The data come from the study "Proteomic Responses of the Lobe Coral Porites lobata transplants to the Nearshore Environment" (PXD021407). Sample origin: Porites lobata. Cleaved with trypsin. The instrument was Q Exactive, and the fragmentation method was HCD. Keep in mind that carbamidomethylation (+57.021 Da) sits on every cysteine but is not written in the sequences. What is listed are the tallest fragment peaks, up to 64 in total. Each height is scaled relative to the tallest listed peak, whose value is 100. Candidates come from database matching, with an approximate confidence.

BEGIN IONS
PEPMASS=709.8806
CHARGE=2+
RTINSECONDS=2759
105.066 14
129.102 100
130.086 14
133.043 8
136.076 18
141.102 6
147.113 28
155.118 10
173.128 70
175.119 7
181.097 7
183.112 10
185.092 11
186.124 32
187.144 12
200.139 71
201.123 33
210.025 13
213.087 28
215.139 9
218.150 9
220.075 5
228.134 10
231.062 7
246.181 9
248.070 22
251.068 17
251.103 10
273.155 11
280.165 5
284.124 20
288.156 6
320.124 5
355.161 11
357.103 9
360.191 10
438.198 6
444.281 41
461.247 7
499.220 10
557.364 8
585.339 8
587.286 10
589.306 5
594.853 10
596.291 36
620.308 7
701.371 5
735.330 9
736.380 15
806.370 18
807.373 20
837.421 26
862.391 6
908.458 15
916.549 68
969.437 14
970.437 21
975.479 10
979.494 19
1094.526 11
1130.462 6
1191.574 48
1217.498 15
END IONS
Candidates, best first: {"DDSGKPYVLPTVK": 0.99}
Modifications: none | Chemical formula: C64H103N15O21 | Monoisotopic mass: 1417.7453 Da | Protein: Aspartate aminotransferase (PLOB_00025903, A0ABN8RS65) | Position in protein: 100-112 | Taxon: Porites lobata | Precursor neutral mass: 1417.747 Da | Order not fixed by the main ion series: S3-K5, P6-V8, P10-T11
Assigned peaks: 129.102 [y_1-H2O], 130.086 [y_1-NH3], 136.076 [Y immonium], 147.113 [y_1], 231.062 [b_2], 246.181 [y_2], 273.155 [int SGK], 357.103 [b_4-H2O], 360.191 [int PYV], 444.281 [y_4], 557.364 [y_5], 587.286 [b_11++], 594.853 [y_11++], 701.371 [prec-NH3++], 862.391 [b_8], 916.549 [y_8], 975.479 [b_9]
Probable second peptide in the scan: NIPDAATFQTNAR/2 at m/z 709.85, with 175.119 [y_1], 228.134 [b_2], 461.247 [y_4], 589.306 [y_5], 837.421 [y_7], 908.458 [y_8], 979.494 [y_9], 1094.526 [y_10], 1191.574 [y_11]